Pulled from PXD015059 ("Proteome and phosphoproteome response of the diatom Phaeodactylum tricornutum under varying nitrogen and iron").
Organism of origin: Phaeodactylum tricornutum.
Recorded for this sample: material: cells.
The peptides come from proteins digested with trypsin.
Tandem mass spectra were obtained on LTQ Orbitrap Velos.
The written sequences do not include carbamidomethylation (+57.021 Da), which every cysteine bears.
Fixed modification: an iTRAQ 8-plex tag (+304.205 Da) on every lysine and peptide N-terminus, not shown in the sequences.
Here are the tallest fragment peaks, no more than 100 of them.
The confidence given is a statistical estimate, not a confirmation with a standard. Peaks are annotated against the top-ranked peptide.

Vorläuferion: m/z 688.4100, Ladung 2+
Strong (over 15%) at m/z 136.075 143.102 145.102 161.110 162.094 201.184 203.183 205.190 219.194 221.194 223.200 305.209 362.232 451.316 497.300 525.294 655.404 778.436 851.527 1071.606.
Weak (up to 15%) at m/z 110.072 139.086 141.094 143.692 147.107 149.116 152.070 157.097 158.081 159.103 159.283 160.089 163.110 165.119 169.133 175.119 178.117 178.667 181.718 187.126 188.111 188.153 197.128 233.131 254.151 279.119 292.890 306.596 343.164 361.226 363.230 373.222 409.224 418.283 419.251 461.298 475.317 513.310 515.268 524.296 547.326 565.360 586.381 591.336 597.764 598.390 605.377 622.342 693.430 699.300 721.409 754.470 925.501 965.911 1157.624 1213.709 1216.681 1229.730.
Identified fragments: {"136.075": "imm. Y", "157.097": "int. VG", "169.133": "int. PV-CO", "197.128": "int. PV", "305.209": "tag ion", "362.232": "b1", "451.316": "y1", "497.300": "a2", "525.294": "b2", "598.390": "y2", "622.342": "b3", "655.404": "y3", "721.409": "b4", "754.470": "y4", "778.436": "b5", "851.527": "y5", "925.501": "b6"}
First choice: GYPVGFK
Confidence in the match: 0.99
Modifications: only the fixed ones; Share of listed intensity explained: 45%; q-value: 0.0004; Source protein: Transmembrane 9 superfamily member (PTTT1_LOCUS13255, A0A8J9X2B8); Neutral mass: 1374.805 Da